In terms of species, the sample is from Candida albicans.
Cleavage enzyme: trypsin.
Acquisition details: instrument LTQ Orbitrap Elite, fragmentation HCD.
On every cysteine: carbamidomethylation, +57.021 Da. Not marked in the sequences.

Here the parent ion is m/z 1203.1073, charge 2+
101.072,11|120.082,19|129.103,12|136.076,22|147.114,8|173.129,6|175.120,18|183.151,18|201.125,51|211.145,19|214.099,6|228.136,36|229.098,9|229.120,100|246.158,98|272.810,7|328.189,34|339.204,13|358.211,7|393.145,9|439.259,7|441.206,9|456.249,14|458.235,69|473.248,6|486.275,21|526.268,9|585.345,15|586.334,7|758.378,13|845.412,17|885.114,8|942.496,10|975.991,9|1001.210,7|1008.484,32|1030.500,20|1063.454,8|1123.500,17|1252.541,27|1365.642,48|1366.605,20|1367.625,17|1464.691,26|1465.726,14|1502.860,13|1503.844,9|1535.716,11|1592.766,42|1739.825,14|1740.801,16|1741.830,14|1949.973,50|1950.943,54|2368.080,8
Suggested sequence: DLVQPLFGAVLEDYSSNVPDAR
ID confidence: secure
Alternative assignments: -
Molecular formula: C107H165N27O36
Monoisotopic mass: 2404.1911 Da
Share of listed intensity explained: 75%
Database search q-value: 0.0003
Protein: Exportin (CRM1, A0A1D8PRR9)
Protein positions: 780-801
Taxon: Candida albicans
Fragment assignments: 175.120 (y1) | 246.158 (y2) | 458.235 (y4) | 758.378 (y7) | 845.412 (y8) | 1008.484 (y9) | 1123.500 (y10) | 1252.541 (y11) | 1365.642 (y12) | 1464.691 (y13) | 1535.716 (y14) | 1592.766 (y15) | 1739.825 (y16) | 1949.973 (y18) | 229.120 (b2) | 328.189 (b3) | 456.249 (b4) | 441.206 (y4-NH3) | 1030.500 (y19-H2O^2) | 201.125 (a2) | 183.151 (internal PL-CO) | 211.145 (internal PL) | 228.136 (internal VQ) | 339.204 (internal QPL) | 486.275 (internal QPLF) | 585.345 (internal PLFGAV) | 101.072 (imm Q) | 120.082 (imm F) | 136.076 (imm Y)